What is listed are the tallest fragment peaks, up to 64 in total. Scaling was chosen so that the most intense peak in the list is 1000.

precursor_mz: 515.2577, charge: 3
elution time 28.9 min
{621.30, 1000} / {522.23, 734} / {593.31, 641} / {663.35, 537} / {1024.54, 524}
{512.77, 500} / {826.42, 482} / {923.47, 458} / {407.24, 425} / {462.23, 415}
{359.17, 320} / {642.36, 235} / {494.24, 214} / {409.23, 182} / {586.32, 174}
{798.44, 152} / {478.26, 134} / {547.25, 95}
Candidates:
1) SRDYVPYANAPYK	99%
Mods: none; Matched intensity: 67%; Bonds covered: 7 of 12; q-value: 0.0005; Taxon: Arabidopsis thaliana
Annotation: 407.24 -> y3; 462.23 -> y8(2+); 478.26 -> y4; 522.23 -> b4; 593.31 -> y10(2+); 621.30 -> b5; 663.35 -> y6; 826.42 -> y7; 923.47 -> y8

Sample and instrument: Source organism: Arabidopsis thaliana. Sample details: strain: Col-0; time: 2.5 weeks growth; medium: soil, 16 hour photoperiod. Enzymatic digestion was performed using trypsin. Spectra were acquired on Q Exactive.